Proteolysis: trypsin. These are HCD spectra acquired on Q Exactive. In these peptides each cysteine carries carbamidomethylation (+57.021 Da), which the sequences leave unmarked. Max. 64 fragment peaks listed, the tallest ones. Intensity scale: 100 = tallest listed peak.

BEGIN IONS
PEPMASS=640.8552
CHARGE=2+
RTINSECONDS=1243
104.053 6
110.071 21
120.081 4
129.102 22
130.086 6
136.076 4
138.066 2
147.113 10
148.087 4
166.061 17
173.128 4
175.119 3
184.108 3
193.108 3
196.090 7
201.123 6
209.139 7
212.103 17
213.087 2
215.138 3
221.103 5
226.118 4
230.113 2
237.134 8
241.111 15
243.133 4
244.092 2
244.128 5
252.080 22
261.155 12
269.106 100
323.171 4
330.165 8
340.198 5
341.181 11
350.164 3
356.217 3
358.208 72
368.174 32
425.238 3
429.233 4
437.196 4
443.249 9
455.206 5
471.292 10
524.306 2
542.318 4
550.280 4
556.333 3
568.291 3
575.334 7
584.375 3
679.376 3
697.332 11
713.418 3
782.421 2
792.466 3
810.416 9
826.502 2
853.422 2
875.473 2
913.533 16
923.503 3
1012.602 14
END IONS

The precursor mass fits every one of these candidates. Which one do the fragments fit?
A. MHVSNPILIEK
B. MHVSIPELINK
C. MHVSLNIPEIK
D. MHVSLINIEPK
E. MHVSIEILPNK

Select E (MHVSIEILPNK). Ion matches (b and y): 8 for A, 11 for B, 10 for C, 10 for D and 17 for E.

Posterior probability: 0.99
Fragment assignments:
269.106: b_2
358.208: y_3
368.174: b_3
129.102: y_1-H2O
110.071: Imm-H
212.103: internal PN
913.533: y_8
241.111: a_2
1012.602: y_9
261.155: y_2
697.332: b_6
341.181: y_3-NH3
147.113: y_1
471.292: y_4
810.416: b_7
443.249: internal SIEI
237.134: internal HV
330.165: internal SIE
209.139: internal HV-CO
575.334: y_10²⁺
104.053: Imm-M
130.086: y_1-NH3
201.123: internal SI
340.198: y_3-H2O
455.206: b_4
244.128: y_2-NH3
429.233: internal VSIE
173.128: internal SI-CO
437.196: b_4-H2O
243.133: internal IE
550.280: b_5-H2O
584.375: y_5
184.108: internal PN-CO
713.418: y_6
923.503: b_8
356.217: internal IEI
215.138: internal IE-CO
350.164: b_3-H2O
568.291: b_5
826.502: y_7
782.421: a_7